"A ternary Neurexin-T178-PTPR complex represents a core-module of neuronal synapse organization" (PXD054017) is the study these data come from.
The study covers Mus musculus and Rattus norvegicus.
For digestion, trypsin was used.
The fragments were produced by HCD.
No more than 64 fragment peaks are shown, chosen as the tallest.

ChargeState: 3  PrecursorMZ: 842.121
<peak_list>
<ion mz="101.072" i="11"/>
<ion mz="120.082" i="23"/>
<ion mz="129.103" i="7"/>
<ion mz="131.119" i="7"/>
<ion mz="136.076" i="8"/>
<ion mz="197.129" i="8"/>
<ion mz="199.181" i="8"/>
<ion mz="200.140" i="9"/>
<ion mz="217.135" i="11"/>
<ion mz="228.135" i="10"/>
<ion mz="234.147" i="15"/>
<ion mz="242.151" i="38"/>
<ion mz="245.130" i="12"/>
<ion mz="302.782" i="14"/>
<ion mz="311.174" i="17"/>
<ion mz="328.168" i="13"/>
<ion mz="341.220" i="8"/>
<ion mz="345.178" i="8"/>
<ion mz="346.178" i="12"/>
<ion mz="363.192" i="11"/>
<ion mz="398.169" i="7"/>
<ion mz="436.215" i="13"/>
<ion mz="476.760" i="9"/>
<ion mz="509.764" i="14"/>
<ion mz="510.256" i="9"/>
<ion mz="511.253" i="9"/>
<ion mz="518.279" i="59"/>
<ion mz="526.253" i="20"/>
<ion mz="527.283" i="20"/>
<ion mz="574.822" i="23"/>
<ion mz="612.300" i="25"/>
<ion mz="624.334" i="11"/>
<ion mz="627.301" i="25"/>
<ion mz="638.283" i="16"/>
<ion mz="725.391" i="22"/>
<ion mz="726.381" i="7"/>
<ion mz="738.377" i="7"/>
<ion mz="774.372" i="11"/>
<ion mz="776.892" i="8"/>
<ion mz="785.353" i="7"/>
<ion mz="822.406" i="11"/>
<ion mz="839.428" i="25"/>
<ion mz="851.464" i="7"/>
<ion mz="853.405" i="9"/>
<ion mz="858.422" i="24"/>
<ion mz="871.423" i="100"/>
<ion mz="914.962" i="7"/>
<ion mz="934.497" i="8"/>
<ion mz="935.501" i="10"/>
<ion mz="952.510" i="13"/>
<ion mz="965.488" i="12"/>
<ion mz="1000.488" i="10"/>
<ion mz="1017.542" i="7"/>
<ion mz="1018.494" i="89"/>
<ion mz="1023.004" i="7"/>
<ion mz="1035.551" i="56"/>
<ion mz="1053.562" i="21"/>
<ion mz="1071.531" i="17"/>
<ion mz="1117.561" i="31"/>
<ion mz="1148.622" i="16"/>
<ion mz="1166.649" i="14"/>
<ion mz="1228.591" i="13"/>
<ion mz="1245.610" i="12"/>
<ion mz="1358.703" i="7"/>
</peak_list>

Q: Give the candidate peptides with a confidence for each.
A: {"TPGDQILNLTILQVFPFTYESK": 0.99}

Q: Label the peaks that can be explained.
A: 101.072 is Imm-Q, 120.082 is Imm-F, 129.103 is y1-H2O, 136.076 is Imm-Y, 217.135 is int. FP-CO, 228.135 is a3, 234.147 is y2, 242.151 is int. QI, 245.130 is int. FP, 328.168 is int. PFT-H2O, 341.220 is int. ILN, 345.178 is y3-H2O, 346.178 is int. PFT, 363.192 is y3, 398.169 is int. PGDQ, 436.215 is y7++, 511.253 is int. PGDQI, 526.253 is y4, 612.300 is b6, 624.334 is int. PGDQIL, 627.301 is y5, 638.283 is int. PFTYE, 725.391 is b7, 774.372 is y6, 822.406 is b8-NH3, 839.428 is b8, 853.405 is y7-H2O, 871.423 is y7, 934.497 is b9-H2O, 952.510 is b9, 1000.488 is y8-H2O, 1018.494 is y8, 1035.551 is b10-H2O, 1053.562 is b10, 1117.561 is y9, 1148.622 is b11-H2O, 1166.649 is b11, 1228.591 is y10-NH3, 1245.610 is y10, 1358.703 is y11

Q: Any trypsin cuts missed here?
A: No missed cleavages.

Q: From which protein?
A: Phospholipid-transporting ATPase (Atp9a, A0A8I6GI47, Rattus norvegicus), residues 586 to 607; the same sequence is also encoded elsewhere (other genes: 1).